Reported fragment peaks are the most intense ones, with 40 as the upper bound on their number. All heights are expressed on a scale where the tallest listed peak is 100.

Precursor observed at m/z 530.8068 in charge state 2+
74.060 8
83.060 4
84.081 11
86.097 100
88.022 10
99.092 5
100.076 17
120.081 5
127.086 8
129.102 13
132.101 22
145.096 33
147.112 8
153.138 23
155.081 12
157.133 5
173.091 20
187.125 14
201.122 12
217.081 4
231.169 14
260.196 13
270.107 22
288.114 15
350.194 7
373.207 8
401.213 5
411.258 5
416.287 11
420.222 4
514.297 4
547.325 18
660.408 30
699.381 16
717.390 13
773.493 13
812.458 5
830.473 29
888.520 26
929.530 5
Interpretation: ATDILMGVLK
Confidence: secure
Modified residues: none
Molecular formula: C47H85N11O14S
Matched intensity: 60%
Bonds covered: 7 of 9
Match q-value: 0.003
From protein: ATP-dependent RNA helicase DHX15 (DHX15, O43143)
Position in protein: 268-277
Protein's organism: Homo sapiens
Order not shown by the fragments: A1-T2, G7-V8
Assignments:
ion	m/z
y1	147.112
y2	260.196
y4	416.287
y5	547.325
y6	660.408
y7	773.493
y8	888.520
b2	173.091
b3	288.114
y1-H2O	129.102
b2-H2O	155.081
b3-H2O	270.107
a2	145.096
TD internal	217.081
immonium T	74.060
immonium K-NH3	84.081
immonium L/I	86.097

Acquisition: Source species: Homo sapiens. Experimental condition: material: kidney tumour tissue; clinical group: renal cell carcinoma; extract: HLA class I immunopeptides (W6/32 immunoprecipitation); fraction: 7. Was there a digestion step? No, the peptides were measured without protease treatment. Instrument of acquisition: Q Exactive HF.